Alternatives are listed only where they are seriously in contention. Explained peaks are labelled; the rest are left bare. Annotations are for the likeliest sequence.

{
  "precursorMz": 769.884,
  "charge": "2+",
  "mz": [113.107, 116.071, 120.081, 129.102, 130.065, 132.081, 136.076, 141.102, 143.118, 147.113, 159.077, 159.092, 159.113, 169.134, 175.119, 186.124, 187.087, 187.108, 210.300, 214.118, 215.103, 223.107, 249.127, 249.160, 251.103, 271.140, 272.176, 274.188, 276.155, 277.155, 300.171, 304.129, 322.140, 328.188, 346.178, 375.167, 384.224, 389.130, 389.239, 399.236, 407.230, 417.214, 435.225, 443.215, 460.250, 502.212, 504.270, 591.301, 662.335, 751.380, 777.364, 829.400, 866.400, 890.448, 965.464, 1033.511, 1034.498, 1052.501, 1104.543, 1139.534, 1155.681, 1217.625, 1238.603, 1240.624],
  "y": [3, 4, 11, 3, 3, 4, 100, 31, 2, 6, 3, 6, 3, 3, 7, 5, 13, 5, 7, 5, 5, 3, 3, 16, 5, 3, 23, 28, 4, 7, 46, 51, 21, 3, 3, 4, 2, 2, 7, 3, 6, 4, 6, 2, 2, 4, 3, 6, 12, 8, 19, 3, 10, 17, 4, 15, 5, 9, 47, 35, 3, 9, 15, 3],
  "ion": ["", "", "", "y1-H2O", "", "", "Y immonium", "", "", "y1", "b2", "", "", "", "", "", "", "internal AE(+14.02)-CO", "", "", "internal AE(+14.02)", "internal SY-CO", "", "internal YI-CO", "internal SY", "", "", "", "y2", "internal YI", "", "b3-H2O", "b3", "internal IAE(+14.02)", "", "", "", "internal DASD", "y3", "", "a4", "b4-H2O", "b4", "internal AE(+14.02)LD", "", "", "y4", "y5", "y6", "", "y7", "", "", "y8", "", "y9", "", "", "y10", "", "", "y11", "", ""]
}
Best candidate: ASYIAE(+14.02)LDASDIEK (highly likely, 90%)
Modifications: methylation on E6
Theoretical neutral mass: 1537.7512 Da
Matched intensity: 55%
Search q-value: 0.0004
From protein: Glutamine--fructose-6-phosphate aminotransferase [isomerizing] (glmS, P0CI73)
Organism: Bacillus subtilis
Precursor neutral mass: 1537.753 Da
Order not fixed by the main ion series: A1-S2

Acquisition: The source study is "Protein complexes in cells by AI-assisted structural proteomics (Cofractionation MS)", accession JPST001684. The sample material stems from Bacillus subtilis subsp. subtilis str. 168. Sample conditions: strain: 168. The proteins had been digested by trypsin. The measurements were made on Q Exactive.